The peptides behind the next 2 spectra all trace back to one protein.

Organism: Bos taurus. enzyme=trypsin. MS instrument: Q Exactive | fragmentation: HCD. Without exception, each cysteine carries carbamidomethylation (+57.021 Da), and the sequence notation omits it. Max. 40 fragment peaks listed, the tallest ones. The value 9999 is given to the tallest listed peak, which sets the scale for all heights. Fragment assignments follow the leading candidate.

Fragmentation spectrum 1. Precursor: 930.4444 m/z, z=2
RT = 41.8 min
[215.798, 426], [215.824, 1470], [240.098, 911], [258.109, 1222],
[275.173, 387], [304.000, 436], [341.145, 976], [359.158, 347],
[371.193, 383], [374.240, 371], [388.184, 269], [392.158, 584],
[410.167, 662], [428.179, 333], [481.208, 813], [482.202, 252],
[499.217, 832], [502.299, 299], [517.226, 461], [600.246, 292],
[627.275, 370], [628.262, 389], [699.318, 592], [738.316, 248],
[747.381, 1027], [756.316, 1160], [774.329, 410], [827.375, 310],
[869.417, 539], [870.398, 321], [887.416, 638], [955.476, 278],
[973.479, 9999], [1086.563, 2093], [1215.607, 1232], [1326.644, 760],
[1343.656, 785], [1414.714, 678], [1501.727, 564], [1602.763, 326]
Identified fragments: 275.173 -> y2 +QK; 374.240 -> y3 +V; 502.299 -> y4 +Q; 747.381 -> y7 +GGM; 973.479 -> y9 +PE; 1086.563 -> y10 +L; 1215.607 -> y11 +E; 1343.656 -> y12 +Q; 1414.714 -> y13 +A; 1501.727 -> y14 +S; 1602.763 -> y15 +T; 258.109 -> b2 +EQ; 359.158 -> b3 +T; 517.226 -> b5 +SA; 774.329 -> b7 +QE; 887.416 -> b8 +L; 955.476 -> y9-H2O; 1326.644 -> y12-NH3; 240.098 -> b2-H2O; 341.145 -> b3-H2O; 428.179 -> b4-H2O; 499.217 -> b5-H2O; 627.275 -> b6-H2O; 628.262 -> b6-NH3; 756.316 -> b7-H2O; 371.193 -> internal QEL; 388.184 -> internal QTSA; 600.246 -> internal PEGGMQ
Interpretation: EQTSAQELPEGGMQVQK (firm)

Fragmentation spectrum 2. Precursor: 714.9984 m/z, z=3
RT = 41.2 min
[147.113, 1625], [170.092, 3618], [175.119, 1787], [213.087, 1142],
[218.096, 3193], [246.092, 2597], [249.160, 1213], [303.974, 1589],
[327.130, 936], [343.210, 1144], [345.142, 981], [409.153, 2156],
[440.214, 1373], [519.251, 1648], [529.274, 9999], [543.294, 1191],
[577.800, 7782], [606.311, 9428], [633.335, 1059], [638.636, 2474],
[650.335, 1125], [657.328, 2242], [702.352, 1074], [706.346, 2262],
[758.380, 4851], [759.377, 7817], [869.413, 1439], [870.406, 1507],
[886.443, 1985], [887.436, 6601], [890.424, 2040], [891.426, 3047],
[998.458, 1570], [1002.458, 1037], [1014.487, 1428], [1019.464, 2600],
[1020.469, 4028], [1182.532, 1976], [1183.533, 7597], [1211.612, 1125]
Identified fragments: 175.119 -> y1 +R; 529.274 -> y4 +PQE; 657.328 -> y5 +Q; 758.380 -> y6 +T; 886.443 -> y7 +Q; 1014.487 -> y8 +Q; 345.142 -> b4; 869.413 -> b9; 998.458 -> b10 +E; 891.426 -> y15-NH3++; 327.130 -> b4-H2O; 440.214 -> b5-H2O
Interpretation: ADGTLGPEQEMQQTQPQER (firm)
Likely interfering peptide: NMYEEEINETR, charge 2, m/z 714.31; its peaks: 246.092 -> b2; 409.153 -> b3; 519.251 -> y4; 890.424 -> y7; 1019.464 -> y8; 1182.532 -> y9

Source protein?
TP53-binding protein 1 (TP53BP1, E1BDS6).